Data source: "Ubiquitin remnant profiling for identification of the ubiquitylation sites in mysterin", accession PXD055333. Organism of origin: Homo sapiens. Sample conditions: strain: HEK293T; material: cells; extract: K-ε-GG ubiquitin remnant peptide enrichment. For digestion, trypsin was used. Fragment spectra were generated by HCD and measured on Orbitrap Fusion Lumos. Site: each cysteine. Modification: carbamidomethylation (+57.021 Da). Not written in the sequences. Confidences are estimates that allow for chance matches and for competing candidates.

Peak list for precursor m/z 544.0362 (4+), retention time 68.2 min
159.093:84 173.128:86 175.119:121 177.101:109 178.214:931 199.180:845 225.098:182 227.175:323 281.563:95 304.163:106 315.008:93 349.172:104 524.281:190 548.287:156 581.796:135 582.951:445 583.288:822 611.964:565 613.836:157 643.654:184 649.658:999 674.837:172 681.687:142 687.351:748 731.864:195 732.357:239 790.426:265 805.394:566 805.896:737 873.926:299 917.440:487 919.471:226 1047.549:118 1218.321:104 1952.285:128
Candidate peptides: {"ILLSHFNWDKEK(gg)LMER": "98%"}
PTMs: a diglycine remnant of ubiquitin on K12
Intensity explained: 79%
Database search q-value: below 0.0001
Neutral mass: 2172.116 Da
Order not shown by the fragments: L13-M14
Fragment ions:
175.119  y1
304.163  y2
548.287  y4
790.426  y5
919.471  y6
1047.549  y7
524.281  y7++
581.796  y8++
674.837  y9++
731.864  y10++
805.394  y11++
873.926  y12++
582.951  y12+++
917.440  y13++
611.964  y13+++
649.658  y14+++
687.351  y15+++
227.175  b2
199.180  a2
225.098  internal-SH
159.093  W immonium
583.288  y12+++ isotope
805.896  y11++ isotope